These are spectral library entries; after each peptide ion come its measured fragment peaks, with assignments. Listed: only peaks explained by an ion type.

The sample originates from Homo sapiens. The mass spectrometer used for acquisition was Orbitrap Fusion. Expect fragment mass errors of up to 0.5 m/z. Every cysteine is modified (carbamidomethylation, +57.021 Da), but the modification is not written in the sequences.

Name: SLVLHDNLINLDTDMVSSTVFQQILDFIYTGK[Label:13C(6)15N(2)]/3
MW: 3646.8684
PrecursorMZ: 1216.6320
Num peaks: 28
201.11 30 b2
212.12 50 y2
313.12 48 y3
476.30 100 y4
477.24 23 y4 iso1
589.34 35 y5
736.44 43 y6
737.33 21 y6 iso1
773.53 22 b14-H2O^2
779.30 23 b7
782.57 54 b14^2
848.15 26 b15^2
851.44 52 y7
852.41 28 y7 iso1
892.47 64 b8
893.44 37 b8 iso1
964.53 48 y8
1005.51 82 b9
1077.56 32 y9
1078.57 21 y9 iso1
1119.50 41 b10
1120.55 29 b10 iso1
1205.61 40 y10
1206.60 28 y10 iso1
1232.64 25 b11
1333.67 22 y11
1480.74 45 y12
1481.81 49 y12 iso1
Chance of being right: 0.99

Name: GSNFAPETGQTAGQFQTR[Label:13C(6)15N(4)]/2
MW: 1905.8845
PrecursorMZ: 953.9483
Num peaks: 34
185.13 8 y1
241.10 4 b3-H2O
259.05 9 b3
378.19 11 a4
397.20 5 y3-NH3
406.16 7 b4
414.15 8 y3
449.17 4 a5
459.15 4 b5-H2O
460.14 9 b5-NH3
477.22 7 b5
557.24 5 b6-NH3
561.25 7 y4
686.31 4 b7-NH3
689.39 5 y5
715.96 20 y13^2
746.37 14 y6
751.53 4 y14^2
817.46 13 y7
818.36 5 y7 iso1
918.39 15 y8
919.36 6 y8 iso1
1046.43 7 y9
1103.49 22 y10
1104.48 7 y10 iso1
1204.56 22 y11
1205.54 8 y11 iso1
1333.56 7 y12
1334.55 4 y12 iso1
1412.60 7 y13-H2O
1430.63 100 y13
1431.66 63 y13 iso1
1501.60 11 y14
1502.66 7 y14 iso1
Chance of being right: 0.99

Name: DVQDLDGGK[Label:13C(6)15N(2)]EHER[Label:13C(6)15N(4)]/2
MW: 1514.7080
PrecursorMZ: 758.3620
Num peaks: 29
167.02 12 y1-H2O
185.10 32 y1
187.11 96 a2
215.08 41 b2
314.15 17 y2
343.16 24 b3
451.16 17 y3
458.16 25 b4
473.33 19 y8^2
529.92 32 y9^2
580.33 26 y4
587.18 14 y10^2
651.47 44 y11^2
716.40 14 y5
749.49 97 parent-H2O^2
773.49 13 y6
830.41 100 y7
831.44 30 y7 iso1
945.45 90 y8
946.42 38 y8 iso1
1058.50 52 y9
1059.49 21 y9 iso1
1155.57 13 y10-H2O
1156.70 11 y10-H2O iso1
1173.57 78 y10
1174.60 30 y10 iso1
1284.57 12 y11-NH3
1301.62 28 y11
1302.60 14 y11 iso1
Chance of being right: 0.99

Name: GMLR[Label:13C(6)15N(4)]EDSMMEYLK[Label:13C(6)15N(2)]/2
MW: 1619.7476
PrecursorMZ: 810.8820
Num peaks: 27
136.07 80 immonium Y
155.07 53 y1
268.24 30 y2
431.28 18 y3
531.35 7 b9^2
560.30 7 y4
712.38 24 b6
713.31 12 b6 iso1
799.36 11 b7
800.40 6 b7 iso1
801.74 8 parent-H2O^2
802.66 10 parent-NH3^2
902.45 11 a8
909.44 6 y7
930.41 44 b8
931.39 21 b8 iso1
1033.49 17 a9
1061.48 26 b9
1062.40 18 b9 iso1
1162.49 25 a10
1190.49 100 b10
1191.49 84 b10 iso1
1325.55 28 a11
1353.51 46 b11
1354.51 37 b11 iso1
1438.62 21 a12
1466.56 10 b12
Chance of being right: 0.99